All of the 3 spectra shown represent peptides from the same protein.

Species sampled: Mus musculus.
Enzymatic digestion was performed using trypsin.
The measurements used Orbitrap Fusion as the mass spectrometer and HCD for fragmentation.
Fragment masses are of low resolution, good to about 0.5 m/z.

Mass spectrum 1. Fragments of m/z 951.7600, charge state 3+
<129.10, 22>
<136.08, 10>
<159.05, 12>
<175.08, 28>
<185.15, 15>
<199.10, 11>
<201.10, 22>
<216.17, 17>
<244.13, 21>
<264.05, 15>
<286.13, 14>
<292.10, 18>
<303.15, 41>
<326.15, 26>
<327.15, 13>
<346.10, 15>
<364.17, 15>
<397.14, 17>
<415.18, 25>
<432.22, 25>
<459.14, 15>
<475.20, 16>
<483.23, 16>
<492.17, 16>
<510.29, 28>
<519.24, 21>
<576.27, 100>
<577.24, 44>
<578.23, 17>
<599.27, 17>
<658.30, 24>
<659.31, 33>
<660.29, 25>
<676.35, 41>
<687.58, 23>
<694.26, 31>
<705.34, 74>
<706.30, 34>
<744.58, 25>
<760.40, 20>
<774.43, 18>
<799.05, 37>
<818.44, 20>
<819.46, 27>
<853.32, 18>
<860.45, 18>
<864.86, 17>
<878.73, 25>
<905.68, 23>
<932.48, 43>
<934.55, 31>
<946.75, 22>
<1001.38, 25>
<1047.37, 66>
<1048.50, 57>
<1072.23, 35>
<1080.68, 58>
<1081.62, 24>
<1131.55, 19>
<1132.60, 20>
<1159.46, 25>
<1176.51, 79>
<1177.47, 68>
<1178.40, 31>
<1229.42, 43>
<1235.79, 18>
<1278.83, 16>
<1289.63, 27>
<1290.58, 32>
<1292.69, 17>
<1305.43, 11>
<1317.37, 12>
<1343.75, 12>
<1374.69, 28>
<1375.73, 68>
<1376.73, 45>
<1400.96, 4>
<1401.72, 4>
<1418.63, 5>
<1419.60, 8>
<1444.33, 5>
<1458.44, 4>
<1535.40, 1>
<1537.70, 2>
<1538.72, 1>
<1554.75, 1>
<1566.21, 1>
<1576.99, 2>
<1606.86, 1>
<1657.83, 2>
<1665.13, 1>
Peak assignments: 175.08 [y1 +R], 303.15 [y2 +Q], 432.22 [y3 +E], 519.24 [y4 +S], 576.27 [y5 +G], 705.34 [y6 +E], 818.44 [y7 +L], 932.48 [y8 +N], 1047.37 [y9 +D], 1176.51 [y10 +E], 1289.63 [y11 +L], 1080.68 [y20(2+)], 292.10 [b2 +QY], 492.17 [b4 +AE], 694.26 [b6 +TT], 286.13 [y2-17], 415.18 [y3-17], 346.10 [b3-17], 475.20 [b4-17], 676.35 [b6-18], 1001.38 [b9-18], 1418.63 [b14-18], 1419.60 [b14-17], 264.05 [a2], 1159.46 [b11-18 or y10-17], 136.08 [imm(Y)], 577.24 [y5+i], 706.30 [y6+i]
Leading candidate: QYAETTPLDGTDGSQLEDNLEGSEQR [99%]

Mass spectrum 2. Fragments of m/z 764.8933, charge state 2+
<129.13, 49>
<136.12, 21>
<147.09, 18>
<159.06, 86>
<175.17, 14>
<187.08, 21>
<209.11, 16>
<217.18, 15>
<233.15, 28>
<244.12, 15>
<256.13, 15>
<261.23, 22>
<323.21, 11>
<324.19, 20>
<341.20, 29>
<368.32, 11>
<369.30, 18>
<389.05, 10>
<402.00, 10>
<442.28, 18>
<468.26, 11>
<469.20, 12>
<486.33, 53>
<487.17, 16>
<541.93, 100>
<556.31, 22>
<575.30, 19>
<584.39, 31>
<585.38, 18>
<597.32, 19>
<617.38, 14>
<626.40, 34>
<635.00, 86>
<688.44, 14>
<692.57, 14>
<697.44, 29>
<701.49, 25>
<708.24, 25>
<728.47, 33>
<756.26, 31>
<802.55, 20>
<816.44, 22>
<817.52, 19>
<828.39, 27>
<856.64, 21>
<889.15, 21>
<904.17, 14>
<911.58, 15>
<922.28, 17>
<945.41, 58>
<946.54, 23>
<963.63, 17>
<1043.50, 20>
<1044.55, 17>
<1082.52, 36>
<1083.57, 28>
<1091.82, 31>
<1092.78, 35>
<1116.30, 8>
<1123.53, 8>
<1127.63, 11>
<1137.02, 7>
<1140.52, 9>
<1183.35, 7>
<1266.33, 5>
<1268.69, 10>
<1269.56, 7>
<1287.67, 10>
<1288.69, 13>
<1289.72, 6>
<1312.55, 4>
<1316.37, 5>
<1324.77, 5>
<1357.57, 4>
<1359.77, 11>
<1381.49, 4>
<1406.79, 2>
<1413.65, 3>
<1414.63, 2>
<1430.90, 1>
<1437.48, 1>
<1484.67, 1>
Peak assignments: 486.33 [y5], 701.49 [y7 +SK], 816.44 [y8 +D], 945.41 [y9 +E], 1082.52 [y10 +H], 541.93 [y10(2+)], 1268.69 [y11 +W], 635.00 [y11(2+)], 261.23 [b2 +LF], 584.39 [b4 +WH], 828.39 [b6 +ED], 1043.50 [b8 +SK], 1140.52 [b9 +P], 468.26 [y5-18], 1123.53 [b9-17], 233.15 [a2], 556.31 [a4], 756.26 [precursor-18(2+)], 159.06 [imm(W)], 487.17 [y5+i], 946.54 [y9+i], 1044.55 [b8+i], 1083.57 [y10+i], 1269.56 [y11+i]
Leading candidate: LFWHEDSKPGTLV [99%]

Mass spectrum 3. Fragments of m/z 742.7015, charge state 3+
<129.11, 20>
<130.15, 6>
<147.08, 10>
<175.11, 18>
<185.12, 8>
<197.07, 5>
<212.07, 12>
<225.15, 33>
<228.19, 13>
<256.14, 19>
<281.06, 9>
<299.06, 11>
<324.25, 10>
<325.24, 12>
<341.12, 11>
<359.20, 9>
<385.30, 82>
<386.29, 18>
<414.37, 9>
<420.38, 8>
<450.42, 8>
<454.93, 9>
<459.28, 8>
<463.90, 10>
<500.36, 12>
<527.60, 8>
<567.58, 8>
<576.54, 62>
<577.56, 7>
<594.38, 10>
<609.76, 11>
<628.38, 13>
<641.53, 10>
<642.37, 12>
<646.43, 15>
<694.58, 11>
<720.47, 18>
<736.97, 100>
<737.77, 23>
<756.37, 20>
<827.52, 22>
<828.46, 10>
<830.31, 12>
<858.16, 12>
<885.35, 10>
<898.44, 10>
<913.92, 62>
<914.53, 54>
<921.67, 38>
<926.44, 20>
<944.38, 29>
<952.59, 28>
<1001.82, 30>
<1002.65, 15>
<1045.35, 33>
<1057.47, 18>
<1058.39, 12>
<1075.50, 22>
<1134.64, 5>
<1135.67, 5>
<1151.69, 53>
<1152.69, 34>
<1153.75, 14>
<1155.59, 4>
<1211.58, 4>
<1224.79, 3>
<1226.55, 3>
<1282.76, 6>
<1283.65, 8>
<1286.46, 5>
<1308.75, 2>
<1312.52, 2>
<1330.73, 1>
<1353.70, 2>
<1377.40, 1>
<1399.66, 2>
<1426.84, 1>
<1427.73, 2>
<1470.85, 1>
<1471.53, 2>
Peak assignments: 175.11 [y1 +R], 385.30 [y3 +PL], 500.36 [y4 +D], 628.38 [y5 +K], 756.37 [y6 +Q], 827.52 [y7 +A], 414.37 [y7(2+)], 1151.69 [y10 +PNL], 576.54 [y10(2+)], 1282.76 [y11 +M], 1426.84 [y13 +GS], 858.16 [y16(2+) +SNS], 1001.82 [y19(2+) +VST], 1045.35 [y20(2+) +S], 225.15 [b2 +HS], 324.25 [b3 +V], 944.38 [b10], 1075.50 [b11 +M], 1286.46 [b13 +PN], 1399.66 [b14 +L], 921.67 [b18(2+)], 1134.64 [y10-17], 567.58 [y10-18(2+)], 926.44 [b10-18], 463.90 [b10-18(2+)], 1057.47 [b11-18], 1155.59 [b12-17], 197.07 [a2], 736.97 [precursor-18(3+)], 386.29 [y3+i], 828.46 [y7+i], 1058.39 [b11-18+i], 1152.69 [y10+i]
Leading candidate: HSVSTSNSGSMPNLAQKDPLR [99%]

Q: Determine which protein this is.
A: FERM domain-containing protein 4B (Frmd4b, Q920B0).

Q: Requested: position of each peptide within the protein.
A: HSVSTSNSGSMPNLAQKDPLR (770-790), QYAETTPLDGTDGSQLEDNLEGSEQR (997-1022), LFWHEDSKPGTLV (1023-1035).

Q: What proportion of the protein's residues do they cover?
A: 6% of the sequence (60 out of 1035 residues).